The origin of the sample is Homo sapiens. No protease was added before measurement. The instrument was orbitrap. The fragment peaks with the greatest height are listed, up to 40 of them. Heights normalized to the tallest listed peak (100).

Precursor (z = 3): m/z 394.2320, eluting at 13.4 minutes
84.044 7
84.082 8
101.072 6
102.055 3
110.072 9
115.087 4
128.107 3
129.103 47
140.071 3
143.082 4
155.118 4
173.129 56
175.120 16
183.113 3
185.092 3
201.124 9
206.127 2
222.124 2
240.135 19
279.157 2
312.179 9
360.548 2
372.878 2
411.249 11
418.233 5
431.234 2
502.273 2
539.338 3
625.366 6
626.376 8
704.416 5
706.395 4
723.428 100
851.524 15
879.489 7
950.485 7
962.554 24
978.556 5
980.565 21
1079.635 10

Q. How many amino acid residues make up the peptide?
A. 10 residues.

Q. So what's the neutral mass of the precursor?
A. 1179.674 Da. Working: subtract the proton mass 1.00728 from the m/z, then multiply by 3.

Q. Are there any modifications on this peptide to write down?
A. Modifications to report: none.

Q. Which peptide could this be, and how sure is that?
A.
  TVEKPSKVHR | 0.99

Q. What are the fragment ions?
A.
175.120,y1 +R
312.179,y2 +H
411.249,y3 +V
206.127,y3++
539.338,y4 +K
626.376,y5 +S
723.428,y6 +P
851.524,y7 +K
980.565,y8 +E
1079.635,y9 +V
360.548,y9+++
201.124,b2 +TV
706.395,y6-NH3
962.554,y8-H2O
183.113,b2-H2O
173.129,a2
185.092,int(PS)
84.044,immonium E-H2O
84.082,immonium K-NH3
102.055,immonium E
110.072,immonium H